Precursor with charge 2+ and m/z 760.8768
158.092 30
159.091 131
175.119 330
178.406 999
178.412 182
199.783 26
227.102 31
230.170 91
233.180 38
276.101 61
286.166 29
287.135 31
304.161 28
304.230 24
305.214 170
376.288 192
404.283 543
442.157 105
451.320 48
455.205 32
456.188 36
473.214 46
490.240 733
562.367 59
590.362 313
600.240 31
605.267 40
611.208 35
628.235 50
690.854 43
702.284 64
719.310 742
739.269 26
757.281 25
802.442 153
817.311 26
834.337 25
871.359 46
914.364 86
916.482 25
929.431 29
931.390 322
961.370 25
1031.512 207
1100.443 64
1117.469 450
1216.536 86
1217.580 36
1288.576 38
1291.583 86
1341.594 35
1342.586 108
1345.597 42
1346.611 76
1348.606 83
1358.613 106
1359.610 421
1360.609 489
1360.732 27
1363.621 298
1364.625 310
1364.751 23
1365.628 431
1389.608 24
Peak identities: 158.09 -> y1-NH3; 159.09 -> Imm-W; 175.12 -> y1; 287.14 -> y2-NH3; 304.16 -> y2; 305.21 -> whole tag; 376.29 -> a1; 404.28 -> b1; 442.16 -> int. PDND; 473.21 -> y3-NH3; 490.24 -> y3; 562.37 -> a2; 590.36 -> b2; 605.27 -> y4; 628.24 -> int. PDNDW; 702.28 -> y5-NH3; 719.31 -> y5; 757.28 -> int. PDNDWE; 802.44 -> b4; 817.31 -> y6-NH3; 834.34 -> y6; 914.36 -> y7-NH3; 916.48 -> b5; 931.39 -> y7; 1031.51 -> b6; 1100.44 -> y8-NH3; 1117.47 -> y8; 1217.58 -> b7
Candidate: [TMTpro]-VWPDNDWER
Match confidence: 99%
Next best: none
PTMs: a TMTpro tag on the N-terminus
Calculated monoisotopic mass: 1519.7380 Da
Error: +0.7 ppm
Matched intensity: 53%
Species: Homo sapiens
Residues the ladder does not order: none

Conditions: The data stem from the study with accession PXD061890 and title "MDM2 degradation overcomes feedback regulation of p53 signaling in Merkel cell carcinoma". Organism(s): Homo sapiens. Cleavage enzyme: trypsin. Fragment spectra were generated by HCD and measured on Orbitrap Fusion Lumos.